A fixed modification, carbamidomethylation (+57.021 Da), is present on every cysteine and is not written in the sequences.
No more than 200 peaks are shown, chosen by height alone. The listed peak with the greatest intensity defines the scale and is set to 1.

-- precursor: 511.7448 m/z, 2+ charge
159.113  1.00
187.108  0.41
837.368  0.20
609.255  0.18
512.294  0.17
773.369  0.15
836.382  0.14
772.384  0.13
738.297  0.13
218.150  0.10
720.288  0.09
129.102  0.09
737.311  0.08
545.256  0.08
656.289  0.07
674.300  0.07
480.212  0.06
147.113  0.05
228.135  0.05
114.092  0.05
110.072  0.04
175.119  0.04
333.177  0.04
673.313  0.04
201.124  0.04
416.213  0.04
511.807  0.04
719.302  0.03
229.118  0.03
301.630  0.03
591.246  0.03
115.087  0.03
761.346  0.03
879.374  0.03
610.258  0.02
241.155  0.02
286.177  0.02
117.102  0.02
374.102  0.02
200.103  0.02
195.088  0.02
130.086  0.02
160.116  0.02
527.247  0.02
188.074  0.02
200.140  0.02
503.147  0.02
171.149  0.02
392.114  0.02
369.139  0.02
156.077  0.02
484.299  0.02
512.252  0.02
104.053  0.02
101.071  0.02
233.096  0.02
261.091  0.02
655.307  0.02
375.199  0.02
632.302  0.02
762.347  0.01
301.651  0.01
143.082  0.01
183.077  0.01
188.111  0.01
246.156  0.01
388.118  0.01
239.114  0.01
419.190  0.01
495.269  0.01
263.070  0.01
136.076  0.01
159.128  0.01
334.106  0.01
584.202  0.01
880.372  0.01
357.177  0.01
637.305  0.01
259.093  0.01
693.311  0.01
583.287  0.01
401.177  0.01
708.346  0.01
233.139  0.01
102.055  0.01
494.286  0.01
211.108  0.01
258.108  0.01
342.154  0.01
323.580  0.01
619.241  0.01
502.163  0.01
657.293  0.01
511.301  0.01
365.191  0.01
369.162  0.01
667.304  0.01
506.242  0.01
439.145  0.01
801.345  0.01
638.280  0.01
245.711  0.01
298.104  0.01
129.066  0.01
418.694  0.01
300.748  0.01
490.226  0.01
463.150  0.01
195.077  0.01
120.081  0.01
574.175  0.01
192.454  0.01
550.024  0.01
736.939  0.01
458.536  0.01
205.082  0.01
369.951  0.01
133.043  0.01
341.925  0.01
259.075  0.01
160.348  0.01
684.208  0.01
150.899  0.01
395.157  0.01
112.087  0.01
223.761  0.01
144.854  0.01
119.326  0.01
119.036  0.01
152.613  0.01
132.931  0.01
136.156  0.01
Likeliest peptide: SVVQEM[Oxidation]DAK, probability 99%
Modifications: oxidation on M6
Elemental formula: C41H71N11O17S
Theoretical neutral mass: 1021.4750 Da
Mass error: +0.0 ppm
Share of listed intensity explained: 60%
Bonds covered: 7 of 8
Measured neutral mass: 1021.475 Da
Fragment matches:
159.113  a2
187.108  b2
609.255  y5
836.382  y7
772.384  y7-CH4SO
218.150  y2
720.288  y6-NH3
129.102  y1-H2O
737.311  y6
545.256  y5-CH4SO
480.212  y4
147.113  y1
228.135  internal VQ
333.177  y3
673.313  y6-CH4SO
201.124  y2-NH3
416.213  y4-CH4SO
719.302  y6-H2O
591.246  y5-H2O
610.258  y5 isotope
286.177  b3
374.102  internal EM[Oxidation]D-H2O
130.086  y1-NH3
160.116  a2 isotope
200.140  y2-H2O
392.114  internal EM[Oxidation]D
104.053  imm(M)
101.071  imm(Q)
188.111  b2 isotope
263.070  internal M[Oxidation]D
334.106  internal M[Oxidation]DA
357.177  internal VQE
102.055  imm(E)
258.108  internal QE
369.162  y6++
418.694  y7++
463.150  internal EM[Oxidation]DA
Probable co-eluting peptide: MEEAADEAR, charge 2, m/z 511.22; its peaks: y1 175.119, y2 246.156, b2 261.091, y3 375.199, y4 490.226, y6 632.302, y7 761.346

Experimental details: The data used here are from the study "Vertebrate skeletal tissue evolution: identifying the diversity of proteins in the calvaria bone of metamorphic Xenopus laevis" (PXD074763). Sample organism: Xenopus laevis. Stage NF60 calvaria cleaned with collagenase/trypsin and dried, chondroitinase-treated, then extracted sequentially with 4 M guanidine (E1) and 0.5 M EDTA (E2). SP3 cleanup and trypsin digestion, reversed-phase nanoLC on UltiMate 3000 with Q Exactive HF-X, HCD. The proteins underwent trypsin digestion. Instrument: Q Exactive HF-X; fragmentation: HCD.